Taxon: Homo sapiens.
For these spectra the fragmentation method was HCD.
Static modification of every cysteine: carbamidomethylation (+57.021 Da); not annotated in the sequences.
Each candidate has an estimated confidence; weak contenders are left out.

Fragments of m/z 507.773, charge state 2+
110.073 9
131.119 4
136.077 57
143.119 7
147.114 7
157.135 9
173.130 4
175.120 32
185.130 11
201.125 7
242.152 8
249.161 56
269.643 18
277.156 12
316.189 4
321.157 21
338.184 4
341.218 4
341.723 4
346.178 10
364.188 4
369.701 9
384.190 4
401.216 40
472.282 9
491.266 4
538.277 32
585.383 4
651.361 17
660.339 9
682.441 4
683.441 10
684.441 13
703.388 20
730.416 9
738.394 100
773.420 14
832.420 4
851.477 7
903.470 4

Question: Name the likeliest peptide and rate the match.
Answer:
  YISIHPER, high

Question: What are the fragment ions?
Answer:
immonium H	110.073
immonium Y	136.077
internal IS-28	173.130
y1	175.120
internal IS	201.125
a2	249.161
y4^2+	269.643
b2	277.156
internal SIH	338.184
b3-18	346.178
b3	364.188
y6^2+	369.701
y3-17	384.190
y3	401.216
y4	538.277
y5	651.361
y6	738.394
y7	851.477

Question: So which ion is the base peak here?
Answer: m/z 738.394 is assigned as y6, that is, the last 6 residues (SIHPER), charge 1+.

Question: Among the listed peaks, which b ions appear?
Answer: b2 and b3.

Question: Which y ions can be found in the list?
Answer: y1, y3, y4, y5, y6 and y7.